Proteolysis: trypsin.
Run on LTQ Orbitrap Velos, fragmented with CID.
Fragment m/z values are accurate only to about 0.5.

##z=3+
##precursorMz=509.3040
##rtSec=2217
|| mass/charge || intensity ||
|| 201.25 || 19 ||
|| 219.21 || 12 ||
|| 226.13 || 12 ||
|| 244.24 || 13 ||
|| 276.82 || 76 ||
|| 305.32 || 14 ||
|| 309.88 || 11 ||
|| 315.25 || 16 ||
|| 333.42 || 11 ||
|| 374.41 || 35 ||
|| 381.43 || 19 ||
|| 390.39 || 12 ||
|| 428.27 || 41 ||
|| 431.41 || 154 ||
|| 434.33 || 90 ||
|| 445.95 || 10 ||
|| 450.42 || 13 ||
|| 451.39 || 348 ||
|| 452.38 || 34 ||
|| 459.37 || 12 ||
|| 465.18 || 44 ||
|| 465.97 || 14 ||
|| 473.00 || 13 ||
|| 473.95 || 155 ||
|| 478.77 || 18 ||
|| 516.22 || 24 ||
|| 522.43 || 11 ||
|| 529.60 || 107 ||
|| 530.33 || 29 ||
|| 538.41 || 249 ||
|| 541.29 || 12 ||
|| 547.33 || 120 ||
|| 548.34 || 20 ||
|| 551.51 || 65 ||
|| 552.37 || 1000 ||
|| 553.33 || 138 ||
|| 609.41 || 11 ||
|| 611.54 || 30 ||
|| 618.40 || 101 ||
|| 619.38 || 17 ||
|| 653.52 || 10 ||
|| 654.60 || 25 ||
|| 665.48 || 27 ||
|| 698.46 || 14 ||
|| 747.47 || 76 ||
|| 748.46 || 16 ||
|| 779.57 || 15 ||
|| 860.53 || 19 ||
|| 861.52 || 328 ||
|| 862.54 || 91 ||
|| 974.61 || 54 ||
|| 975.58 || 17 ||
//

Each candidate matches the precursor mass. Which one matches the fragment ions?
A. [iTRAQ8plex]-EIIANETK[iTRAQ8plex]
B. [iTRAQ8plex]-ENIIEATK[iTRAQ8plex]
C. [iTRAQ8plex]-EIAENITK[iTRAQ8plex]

Result: C, [iTRAQ8plex]-EIAENITK[iTRAQ8plex].

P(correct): 0.99
Assignments:
y2^2+ 276.82
b4^2+ 374.41
b5^2+ 431.41
b1 434.33
y1 451.39
y1 iso1 452.38
b7-18^2+ 529.60
y2 552.37
y2 iso1 553.33
b3 618.40
b3 iso1 619.38
y3 665.48
b4 747.47
b4 iso1 748.46
y4 779.57
b5 861.52
b5 iso1 862.54
b6 974.61
b6 iso1 975.58